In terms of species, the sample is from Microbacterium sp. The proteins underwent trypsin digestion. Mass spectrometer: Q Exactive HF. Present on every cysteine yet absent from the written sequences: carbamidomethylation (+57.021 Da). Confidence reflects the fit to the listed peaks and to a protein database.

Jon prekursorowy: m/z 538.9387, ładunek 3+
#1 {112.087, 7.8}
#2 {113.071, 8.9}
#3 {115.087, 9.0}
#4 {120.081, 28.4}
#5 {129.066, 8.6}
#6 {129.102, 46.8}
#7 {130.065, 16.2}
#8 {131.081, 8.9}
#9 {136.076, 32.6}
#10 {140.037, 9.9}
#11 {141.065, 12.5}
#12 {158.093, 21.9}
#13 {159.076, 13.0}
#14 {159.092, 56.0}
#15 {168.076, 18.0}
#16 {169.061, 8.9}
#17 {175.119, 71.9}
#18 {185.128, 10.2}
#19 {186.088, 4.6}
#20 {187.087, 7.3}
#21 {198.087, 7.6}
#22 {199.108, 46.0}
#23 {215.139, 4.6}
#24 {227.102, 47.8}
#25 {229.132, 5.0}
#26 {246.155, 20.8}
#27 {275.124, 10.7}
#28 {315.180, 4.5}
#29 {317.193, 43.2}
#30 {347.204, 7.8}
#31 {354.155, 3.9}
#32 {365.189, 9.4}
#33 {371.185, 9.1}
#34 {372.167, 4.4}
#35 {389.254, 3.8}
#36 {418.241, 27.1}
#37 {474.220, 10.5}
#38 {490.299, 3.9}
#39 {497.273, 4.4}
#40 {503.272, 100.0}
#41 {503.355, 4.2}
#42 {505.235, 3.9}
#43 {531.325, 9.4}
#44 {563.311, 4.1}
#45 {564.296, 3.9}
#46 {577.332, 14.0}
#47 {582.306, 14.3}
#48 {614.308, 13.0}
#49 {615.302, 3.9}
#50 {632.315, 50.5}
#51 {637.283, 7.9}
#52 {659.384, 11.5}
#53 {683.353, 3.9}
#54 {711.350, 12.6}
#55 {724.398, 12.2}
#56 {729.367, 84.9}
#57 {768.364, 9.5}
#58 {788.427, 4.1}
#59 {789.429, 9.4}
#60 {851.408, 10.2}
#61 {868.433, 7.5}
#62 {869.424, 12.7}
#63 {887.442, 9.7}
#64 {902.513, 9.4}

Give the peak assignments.
- 175.119: y1 +R
- 246.155: y2 +A
- 317.193: y3 +A
- 503.272: y4 +W
- 632.315: y5 +E
- 729.367: y6 +P
- 365.189: y6++
- 887.442: y8 +GT
- 186.088: b2 +QG
- 372.167: b3 +W
- 229.132: y2-NH3
- 614.308: y5-H2O
- 168.076: b2-H2O
- 169.061: b2-NH3
- 354.155: b3-H2O
- 582.306: b5-NH3
- 711.350: b6-NH3
- 768.364: b7-NH3
- 868.433: b8-H2O
- 869.424: b8-NH3
- 158.093: a2
- 131.081: int GT-CO
- 141.065: int GT-H2O
- 159.076: int GT
- 199.108: int TP
- 227.102: int PE
- 315.180: int WK
- 112.087: imm R-NH3
- 159.092: imm W

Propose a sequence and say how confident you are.
  QGWKVEGTPEWAAR - 0.99

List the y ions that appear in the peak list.
y1, y2, y3, y4, y5, y6 and y8.

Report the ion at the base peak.
The identity of the m/z 503.272 peak is y4: the last 4 residues (WAAR), charge 1+.

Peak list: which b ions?
b2 and b3.